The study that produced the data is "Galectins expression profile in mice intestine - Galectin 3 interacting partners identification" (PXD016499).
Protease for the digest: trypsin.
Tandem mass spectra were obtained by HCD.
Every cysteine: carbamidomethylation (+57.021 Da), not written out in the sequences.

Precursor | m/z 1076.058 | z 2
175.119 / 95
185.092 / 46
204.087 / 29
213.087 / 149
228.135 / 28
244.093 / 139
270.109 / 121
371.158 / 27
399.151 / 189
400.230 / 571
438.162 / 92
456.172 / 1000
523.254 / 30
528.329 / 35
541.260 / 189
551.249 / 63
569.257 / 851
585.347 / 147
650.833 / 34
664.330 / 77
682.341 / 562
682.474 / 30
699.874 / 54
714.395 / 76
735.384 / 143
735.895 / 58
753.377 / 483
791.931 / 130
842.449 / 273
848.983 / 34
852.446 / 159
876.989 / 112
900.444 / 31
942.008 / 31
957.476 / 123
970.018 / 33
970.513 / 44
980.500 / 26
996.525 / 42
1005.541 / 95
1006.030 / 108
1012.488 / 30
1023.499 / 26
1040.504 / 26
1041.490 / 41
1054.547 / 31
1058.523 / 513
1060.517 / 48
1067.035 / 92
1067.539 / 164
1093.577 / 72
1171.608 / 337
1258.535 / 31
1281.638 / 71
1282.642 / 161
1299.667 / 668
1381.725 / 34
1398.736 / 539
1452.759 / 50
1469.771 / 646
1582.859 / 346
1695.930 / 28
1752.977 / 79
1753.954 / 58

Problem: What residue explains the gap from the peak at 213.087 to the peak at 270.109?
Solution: The step is 57.022; glycine (G) has residue mass 57.021 and matches it.

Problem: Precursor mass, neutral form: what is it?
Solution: Using (m/z − 1.00728) × 2, the mass is 2150.101 Da.

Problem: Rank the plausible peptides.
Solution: (+26)-DAGEGLLAVQITDQEGKPQR (good, 90%)

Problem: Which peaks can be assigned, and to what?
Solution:
175.12 y1 +R
400.23 y3 +PQ
528.33 y4 +K
585.35 y5 +G
714.40 y6 +E
842.45 y7 +Q
957.48 y8 +D
1058.52 y9 +T
1171.61 y10 +I
1299.67 y11 +Q
1398.74 y12 +V
699.87 y12 2+
1469.77 y13 +A
735.38 y13 2+
1582.86 y14 +L
791.93 y14 2+
1695.93 y15 +L
1752.98 y16 +G
876.99 y16 2+
970.02 y18 2+ +GE
1005.54 y19 2+ +A
213.09 b2 +(+26)-DA
270.11 b3 +G
399.15 b4 +E
456.17 b5 +G
569.26 b6 +L
682.34 b7 +L
753.38 b8 +A
852.45 b9 +V
980.50 b10 +Q
1040.50 y9-H2O
1041.49 y9-NH3
1282.64 y11-NH3
1452.76 y13-NH3
996.53 y19-H2O 2+
438.16 b5-H2O
551.25 b6-H2O
664.33 b7-H2O
185.09 a2
371.16 a4
541.26 a6
1067.54 parent-NH3 2+
228.14 int. VQ
244.09 int. DQ
970.51 y18 2+ iso1

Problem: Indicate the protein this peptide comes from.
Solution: Filamin-B (Flnb, Q80X90), residues 1546 to 1565.

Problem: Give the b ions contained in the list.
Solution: b2, b3, b4, b5, b6, b7, b8, b9 and b10.

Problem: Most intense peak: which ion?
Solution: mz=456.172; ion=b5; description=the first 5 residues (DAGEG), charge 1+